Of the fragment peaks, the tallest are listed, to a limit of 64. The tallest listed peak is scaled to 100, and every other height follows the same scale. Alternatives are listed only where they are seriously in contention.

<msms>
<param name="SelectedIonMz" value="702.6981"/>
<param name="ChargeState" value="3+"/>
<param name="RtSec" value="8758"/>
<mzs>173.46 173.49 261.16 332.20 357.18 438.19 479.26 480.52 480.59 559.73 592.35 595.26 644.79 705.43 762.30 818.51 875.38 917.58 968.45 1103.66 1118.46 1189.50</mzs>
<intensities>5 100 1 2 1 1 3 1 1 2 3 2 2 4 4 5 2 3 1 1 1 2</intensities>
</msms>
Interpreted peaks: {"y7": 818.51, "y6": 705.43, "b6": 762.30, "y4": 479.26, "y5": 592.35, "y8": 917.58, "b7": 875.38, "b10": 1189.50, "y3": 332.20, "y10": 1103.66, "y2": 261.16, "LQD internal": 357.18, "b9": 1118.46}
Likeliest peptide: M[+15.9949]LQEDELQDAVLLLFANK
Confidence: 0.99
Calculated mass: 2105.0715 Da; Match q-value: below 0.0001; Source protein: ADP-ribosylation factor (ARF4, A0A287A1M9); Species: Sus scrofa; Order not shown by the fragments: M1-E6, N17-K18

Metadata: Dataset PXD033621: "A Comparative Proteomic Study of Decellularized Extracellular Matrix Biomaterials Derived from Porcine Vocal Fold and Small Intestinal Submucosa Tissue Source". The sample was prepared from Sus scrofa. Sample details: material: vocal fold; treatment: native (not decellularized). For digestion, trypsin was used. Which instrument? Orbitrap Fusion.